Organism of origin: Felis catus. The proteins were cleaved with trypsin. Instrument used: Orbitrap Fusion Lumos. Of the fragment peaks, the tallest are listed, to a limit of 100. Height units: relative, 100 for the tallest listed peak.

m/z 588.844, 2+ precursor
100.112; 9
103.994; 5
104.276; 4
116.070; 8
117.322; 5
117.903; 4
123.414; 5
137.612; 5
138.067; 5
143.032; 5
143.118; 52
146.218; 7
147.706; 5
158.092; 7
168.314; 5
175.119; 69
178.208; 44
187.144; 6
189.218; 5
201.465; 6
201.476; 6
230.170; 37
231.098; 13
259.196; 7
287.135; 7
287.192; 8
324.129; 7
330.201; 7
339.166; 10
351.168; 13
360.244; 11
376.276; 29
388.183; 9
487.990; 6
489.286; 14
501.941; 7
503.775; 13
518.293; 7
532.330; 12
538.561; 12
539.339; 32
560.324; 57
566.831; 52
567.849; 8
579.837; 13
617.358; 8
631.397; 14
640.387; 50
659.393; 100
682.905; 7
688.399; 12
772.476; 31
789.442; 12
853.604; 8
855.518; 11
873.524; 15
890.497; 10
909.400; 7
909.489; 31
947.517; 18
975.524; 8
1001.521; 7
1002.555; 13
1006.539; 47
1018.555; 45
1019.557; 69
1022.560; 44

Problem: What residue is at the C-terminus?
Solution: Arginine, symbol R.

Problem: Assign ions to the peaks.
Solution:
ion	m/z
y1	175.119
y4	518.293
y5	617.358
y6	688.399
y7	789.442
y8	890.497
b1	287.192
b3	489.286
b4	560.324
b5	659.393
b6	772.476
b7	873.524
y1-17	158.092
y2-17	287.135
y3-17	388.183
b7-18	855.518
a1	259.196
a2	360.244
a4	532.330
a5	631.397
precursor-18^2+	579.837
tag ion	230.170

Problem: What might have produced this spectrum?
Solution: [TMT6plex]-GTTAVLTER
Reliability: 99%

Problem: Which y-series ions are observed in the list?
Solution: y1, y4, y5, y6, y7 and y8.

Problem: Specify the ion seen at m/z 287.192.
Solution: The peak at m/z 287.192 is assigned to b1, which represents the first residue (G), charge 1+.

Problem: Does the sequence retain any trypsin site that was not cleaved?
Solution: No.